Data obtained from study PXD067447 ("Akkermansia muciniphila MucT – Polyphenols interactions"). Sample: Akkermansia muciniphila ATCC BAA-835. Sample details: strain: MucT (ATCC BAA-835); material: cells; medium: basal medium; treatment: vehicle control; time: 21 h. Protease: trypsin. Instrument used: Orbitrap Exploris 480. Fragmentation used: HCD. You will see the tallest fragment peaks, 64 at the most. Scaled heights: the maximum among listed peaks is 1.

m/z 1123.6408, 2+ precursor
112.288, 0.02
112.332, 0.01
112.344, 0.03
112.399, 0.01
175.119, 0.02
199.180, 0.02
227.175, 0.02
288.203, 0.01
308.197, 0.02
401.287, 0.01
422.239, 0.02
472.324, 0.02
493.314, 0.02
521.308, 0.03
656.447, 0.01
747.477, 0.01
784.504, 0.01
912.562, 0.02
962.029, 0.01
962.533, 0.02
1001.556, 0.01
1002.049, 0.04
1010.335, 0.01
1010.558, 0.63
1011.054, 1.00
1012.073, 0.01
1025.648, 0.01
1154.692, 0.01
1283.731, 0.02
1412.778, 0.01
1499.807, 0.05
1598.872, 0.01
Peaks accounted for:
m/z 175.119: y1
m/z 288.203: y2
m/z 401.287: y3
m/z 472.324: y4
m/z 656.447: y6
m/z 784.504: y7
m/z 912.562: y8
m/z 1025.648: y9
m/z 1154.692: y10
m/z 1283.731: y11
m/z 1412.778: y12
m/z 1499.807: y13
m/z 1598.872: y14
m/z 962.029: y17++
m/z 1010.558: y18++
m/z 227.175: b2
m/z 747.477: b7
m/z 1001.556: y18-H2O++
m/z 1002.049: y18-NH3++
m/z 199.180: a2
m/z 308.197: int(LPP)
m/z 422.239: int(PPLN)
m/z 521.308: int(PPLNV)
m/z 962.533: y17++ iso1
m/z 1011.054: y18++ iso1
Peptide: LLPPLNVSEEEIQQALAIIR
Probability: 99%
Formula: C101H172N26O31
Precursor error: -0.5 ppm
Cleavages seen: 15 of 19
Measured neutral mass: 2245.267 Da